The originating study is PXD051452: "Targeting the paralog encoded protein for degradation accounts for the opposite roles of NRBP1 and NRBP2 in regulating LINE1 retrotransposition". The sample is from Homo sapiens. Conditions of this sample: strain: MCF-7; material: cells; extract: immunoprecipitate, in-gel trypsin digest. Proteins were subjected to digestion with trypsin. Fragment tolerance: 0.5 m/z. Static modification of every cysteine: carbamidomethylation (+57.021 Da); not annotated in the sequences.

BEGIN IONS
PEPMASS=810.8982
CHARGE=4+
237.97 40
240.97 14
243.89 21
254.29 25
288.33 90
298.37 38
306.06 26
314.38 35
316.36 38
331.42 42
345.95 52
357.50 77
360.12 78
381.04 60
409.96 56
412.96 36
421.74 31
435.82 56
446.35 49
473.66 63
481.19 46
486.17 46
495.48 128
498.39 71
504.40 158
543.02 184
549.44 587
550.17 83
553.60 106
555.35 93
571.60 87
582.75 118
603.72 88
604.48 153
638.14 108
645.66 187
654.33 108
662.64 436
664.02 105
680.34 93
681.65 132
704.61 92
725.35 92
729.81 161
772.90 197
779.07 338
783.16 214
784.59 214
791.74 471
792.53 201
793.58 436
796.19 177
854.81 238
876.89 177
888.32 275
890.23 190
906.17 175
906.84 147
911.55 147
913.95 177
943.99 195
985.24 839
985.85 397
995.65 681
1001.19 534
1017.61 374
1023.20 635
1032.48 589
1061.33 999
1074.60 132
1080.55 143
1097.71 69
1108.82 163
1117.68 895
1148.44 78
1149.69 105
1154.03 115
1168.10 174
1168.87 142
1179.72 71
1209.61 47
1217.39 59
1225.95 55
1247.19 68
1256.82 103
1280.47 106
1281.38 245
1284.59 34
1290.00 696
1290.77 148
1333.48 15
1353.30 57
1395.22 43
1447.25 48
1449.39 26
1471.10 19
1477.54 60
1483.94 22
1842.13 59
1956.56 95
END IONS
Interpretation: unknown